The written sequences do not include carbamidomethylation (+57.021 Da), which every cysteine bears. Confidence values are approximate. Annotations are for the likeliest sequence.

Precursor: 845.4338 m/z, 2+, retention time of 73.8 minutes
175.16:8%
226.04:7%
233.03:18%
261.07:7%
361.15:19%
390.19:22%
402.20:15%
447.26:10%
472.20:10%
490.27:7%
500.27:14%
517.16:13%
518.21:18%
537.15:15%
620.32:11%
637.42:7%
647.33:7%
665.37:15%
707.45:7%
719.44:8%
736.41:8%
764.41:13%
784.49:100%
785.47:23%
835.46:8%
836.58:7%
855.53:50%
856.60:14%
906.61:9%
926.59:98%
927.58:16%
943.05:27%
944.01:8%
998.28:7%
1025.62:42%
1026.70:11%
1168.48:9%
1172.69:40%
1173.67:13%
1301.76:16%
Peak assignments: 175.16 is y1, 402.20 is y3, 784.49 is y7, 855.53 is y8, 926.59 is y9, 1025.62 is y10, 1172.69 is y11, 1301.76 is y12, 226.04 is b3, 518.21 is b5, 665.37 is b6, 764.41 is b7, 835.46 is b8, 906.61 is b9, 1173.67 is b12, 647.33 is b6-H2O, 361.15 is a4, 490.27 is a5, 637.42 is a6, 736.41 is a7, 500.27 is b5-H2O or y4-NH3, 785.47 is y7 M+1, 856.60 is y8 M+1, 927.58 is y9 M+1, 1026.70 is y10 M+1
Assignment: AGPYEFVAAPAVDLNR
Certainty: 99%
Competing matches: none found
Modifications: none; Formula: C77H116N20O23; Precursor mass error: +0.5 ppm; Share of listed intensity explained: 76%; Neutral mass: 1688.853 Da; Specificity: one end was not made by the enzyme

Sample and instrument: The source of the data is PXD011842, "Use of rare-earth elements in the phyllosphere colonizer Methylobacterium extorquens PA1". Material from Methylorubrum extorquens PA1 was analysed. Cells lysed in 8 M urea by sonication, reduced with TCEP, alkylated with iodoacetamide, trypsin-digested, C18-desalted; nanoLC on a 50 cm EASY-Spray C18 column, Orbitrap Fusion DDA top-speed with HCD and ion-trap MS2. Sample details: strain: PA1; material: bacterial cells. Protease for the digest: trypsin. Fragmentation by HCD; spectra measured on Orbitrap Fusion. Fragment tolerance: 0.5 m/z.